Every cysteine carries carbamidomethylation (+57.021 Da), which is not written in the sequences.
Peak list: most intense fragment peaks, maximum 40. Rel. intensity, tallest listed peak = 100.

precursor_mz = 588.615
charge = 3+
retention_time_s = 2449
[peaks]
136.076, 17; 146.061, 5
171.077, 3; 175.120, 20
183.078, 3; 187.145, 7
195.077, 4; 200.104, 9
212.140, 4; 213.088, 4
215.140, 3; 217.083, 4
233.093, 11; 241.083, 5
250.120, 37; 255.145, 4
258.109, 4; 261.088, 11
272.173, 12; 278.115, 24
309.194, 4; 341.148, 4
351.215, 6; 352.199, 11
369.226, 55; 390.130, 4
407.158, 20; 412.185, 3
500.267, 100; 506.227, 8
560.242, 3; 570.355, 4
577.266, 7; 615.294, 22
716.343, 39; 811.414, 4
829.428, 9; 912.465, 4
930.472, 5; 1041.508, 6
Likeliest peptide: NYEVAQETLTDMPPR (99%)
Modifications: none
Molecular formula: C75H118N20O27S
Monoisotopic mass: 1762.8196 Da
Protein: Intraflagellar transport protein 70A (IFT70A, Q86WT1)
Protein positions: 266-280
Taxon: Homo sapiens
Identified fragments: 500.267: y4 | 369.226: y3 | 716.343: y6 | 250.120: a2 | 278.115: b2 | 615.294: y5 | 407.158: b3 | 175.120: y1 | 136.076: imm(Y) | 272.173: y2 | 261.088: b2-NH3 | 352.199: y3-NH3 | 200.104: internal AQ | 829.428: y7 | 506.227: b4 | 577.266: b5 | 187.145: internal TL-CO | 351.215: y3-H2O | 1041.508: y9-H2O | 930.472: y8 | 390.130: b3-NH3 | 912.465: y8-H2O | 258.109: internal QE | 811.414: y7-H2O | 217.083: internal TD | 255.145: y2-NH3 | 215.140: internal TL | 560.242: b5-NH3

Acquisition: The analysed material came from Homo sapiens. The proteins had been digested by trypsin. The fragments were produced by HCD.